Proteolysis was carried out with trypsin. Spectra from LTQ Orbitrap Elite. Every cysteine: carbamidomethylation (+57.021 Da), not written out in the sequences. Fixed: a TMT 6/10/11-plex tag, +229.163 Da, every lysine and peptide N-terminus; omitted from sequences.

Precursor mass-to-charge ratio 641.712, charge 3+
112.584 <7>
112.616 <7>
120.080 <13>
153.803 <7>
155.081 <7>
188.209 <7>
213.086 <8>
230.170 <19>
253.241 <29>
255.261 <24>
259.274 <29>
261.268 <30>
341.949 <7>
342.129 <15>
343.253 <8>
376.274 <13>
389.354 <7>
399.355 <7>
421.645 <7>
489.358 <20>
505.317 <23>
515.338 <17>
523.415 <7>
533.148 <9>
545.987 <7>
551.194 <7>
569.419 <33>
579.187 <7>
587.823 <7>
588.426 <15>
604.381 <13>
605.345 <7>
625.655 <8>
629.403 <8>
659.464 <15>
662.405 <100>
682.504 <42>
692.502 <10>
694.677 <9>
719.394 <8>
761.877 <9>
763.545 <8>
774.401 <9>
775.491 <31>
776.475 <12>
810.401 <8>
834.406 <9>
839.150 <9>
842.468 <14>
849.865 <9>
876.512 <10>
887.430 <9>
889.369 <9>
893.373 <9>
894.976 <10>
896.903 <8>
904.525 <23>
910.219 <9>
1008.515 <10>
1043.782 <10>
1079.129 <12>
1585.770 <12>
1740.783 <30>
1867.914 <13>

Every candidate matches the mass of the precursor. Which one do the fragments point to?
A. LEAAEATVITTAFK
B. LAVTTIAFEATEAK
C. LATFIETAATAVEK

Option C, LATFIETAATAVEK. Counting the matched b and y ions gives 2 for A, 2 for B and 9 for C.

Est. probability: 99%
Identified fragments: y1+ +K 376.274 | y2+ +E 505.317 | y3+ +V 604.381 | y5+ +TA 776.475 | b1+ +L 343.253 | b3+ +AT 515.338 | b4+ +F 662.405 | b5+ +I 775.491 | b6+ +E 904.525 | imm F 120.080 | intact tag 230.170